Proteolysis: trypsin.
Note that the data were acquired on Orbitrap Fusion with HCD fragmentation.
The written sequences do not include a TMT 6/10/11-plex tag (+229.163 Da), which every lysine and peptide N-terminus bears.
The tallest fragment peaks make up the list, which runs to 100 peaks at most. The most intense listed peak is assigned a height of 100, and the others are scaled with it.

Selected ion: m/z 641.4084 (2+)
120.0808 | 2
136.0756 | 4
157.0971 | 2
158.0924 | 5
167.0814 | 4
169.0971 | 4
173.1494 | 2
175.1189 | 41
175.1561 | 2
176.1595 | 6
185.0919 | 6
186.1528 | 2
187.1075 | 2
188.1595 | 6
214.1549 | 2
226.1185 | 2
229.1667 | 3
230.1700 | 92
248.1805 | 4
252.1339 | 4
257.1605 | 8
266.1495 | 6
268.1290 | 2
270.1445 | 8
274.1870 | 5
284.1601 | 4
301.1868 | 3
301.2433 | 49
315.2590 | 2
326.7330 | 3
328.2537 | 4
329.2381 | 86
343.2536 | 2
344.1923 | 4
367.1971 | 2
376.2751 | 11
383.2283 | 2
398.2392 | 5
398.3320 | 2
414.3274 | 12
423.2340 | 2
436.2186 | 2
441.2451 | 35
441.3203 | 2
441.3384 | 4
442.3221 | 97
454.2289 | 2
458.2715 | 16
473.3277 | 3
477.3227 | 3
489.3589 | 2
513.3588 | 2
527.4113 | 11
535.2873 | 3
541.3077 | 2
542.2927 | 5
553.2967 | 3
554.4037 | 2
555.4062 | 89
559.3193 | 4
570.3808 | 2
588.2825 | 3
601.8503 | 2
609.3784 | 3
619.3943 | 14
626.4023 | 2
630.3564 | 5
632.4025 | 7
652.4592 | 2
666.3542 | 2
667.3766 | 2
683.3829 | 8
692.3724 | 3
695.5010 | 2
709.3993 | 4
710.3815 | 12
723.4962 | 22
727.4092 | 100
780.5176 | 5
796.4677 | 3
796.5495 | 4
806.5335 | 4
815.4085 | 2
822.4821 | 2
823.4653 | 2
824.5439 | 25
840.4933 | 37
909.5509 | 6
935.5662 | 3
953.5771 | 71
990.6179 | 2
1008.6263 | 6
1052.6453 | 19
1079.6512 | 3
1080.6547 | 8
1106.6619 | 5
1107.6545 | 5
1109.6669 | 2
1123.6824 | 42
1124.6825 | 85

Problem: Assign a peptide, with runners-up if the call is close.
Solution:
* VIIPATPSVR, probability 99%

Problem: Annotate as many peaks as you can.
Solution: 175.1189 (y1), 274.1870 (y2), 458.2715 (y4), 559.3193 (y5), 630.3564 (y6), 727.4092 (y7), 840.4933 (y8), 953.5771 (y9), 329.2381 (b1), 442.3221 (b2), 555.4062 (b3), 652.4592 (b4), 723.4962 (b5), 824.5439 (b6), 1008.6263 (b8), 158.0924 (y1-NH3), 257.1605 (y2-NH3), 344.1923 (y3-NH3), 441.2451 (y4-NH3), 541.3077 (y5-H2O), 542.2927 (y5-NH3), 709.3993 (y7-H2O), 710.3815 (y7-NH3), 822.4821 (y8-H2O), 823.4653 (y8-NH3), 935.5662 (y9-H2O), 806.5335 (b6-H2O), 990.6179 (b8-H2O), 301.2433 (a1), 414.3274 (a2), 527.4113 (a3), 695.5010 (a5), 796.5495 (a6), 632.4025 (precursor-H2O(2+)), 157.0971 (internal PS-CO), 167.0814 (internal PS-H2O), 169.0971 (internal PA), 185.0919 (internal PS), 187.1075 (internal SV), 252.1339 (internal PAT-H2O), 266.1495 (internal PSV-H2O), 270.1445 (internal PAT), 284.1601 (internal PSV), 367.1971 (internal PATP), 383.2283 (internal IPAT), 454.2289 (internal PATPS), 553.2967 (internal PATPSV), 230.1700 (whole tag)

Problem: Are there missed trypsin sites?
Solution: No site was missed.

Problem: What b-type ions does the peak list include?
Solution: b1, b2, b3, b4, b5, b6 and b8.